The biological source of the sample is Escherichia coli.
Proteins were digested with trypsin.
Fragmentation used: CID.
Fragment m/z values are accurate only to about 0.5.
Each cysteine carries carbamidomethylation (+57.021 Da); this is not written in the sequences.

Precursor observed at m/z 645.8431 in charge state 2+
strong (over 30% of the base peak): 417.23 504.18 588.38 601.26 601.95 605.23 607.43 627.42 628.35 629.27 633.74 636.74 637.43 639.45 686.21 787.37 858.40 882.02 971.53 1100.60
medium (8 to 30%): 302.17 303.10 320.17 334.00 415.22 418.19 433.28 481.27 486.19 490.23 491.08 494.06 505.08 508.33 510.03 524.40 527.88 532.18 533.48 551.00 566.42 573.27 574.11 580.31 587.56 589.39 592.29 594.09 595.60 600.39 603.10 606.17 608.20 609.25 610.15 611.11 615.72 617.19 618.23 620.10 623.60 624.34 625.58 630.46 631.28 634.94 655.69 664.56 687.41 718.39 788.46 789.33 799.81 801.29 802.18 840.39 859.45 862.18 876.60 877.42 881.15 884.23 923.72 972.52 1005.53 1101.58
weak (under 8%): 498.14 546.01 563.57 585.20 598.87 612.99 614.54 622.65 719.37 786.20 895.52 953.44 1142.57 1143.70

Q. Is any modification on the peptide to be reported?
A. None to report.

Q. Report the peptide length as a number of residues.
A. Length: 13 residues.

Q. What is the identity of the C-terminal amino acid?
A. Residue: alanine (A).

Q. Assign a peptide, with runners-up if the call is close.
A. TAIESALTALETA, confident, 99%

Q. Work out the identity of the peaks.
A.
y3	320.17
b4	415.22
y4	433.28
y5-H2O	486.19
y5	504.18
y5 iso1	505.08
b6	573.27
y6	605.23
y6 iso1	606.17
p-H2O²⁺	636.74
b7	686.21
b7 iso1	687.41
y7	718.39
b8	787.37
b8 iso1	788.46
b9-H2O	840.39
b9	858.40
b9 iso1	859.45
b10-H2O	953.44
b10	971.53
b10 iso1	972.52
y10	1005.53
b11	1100.60
b11 iso1	1101.58

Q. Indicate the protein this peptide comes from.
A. Chaperone protein DnaK (dnaK, P0A6Z0), residues 563 to 575.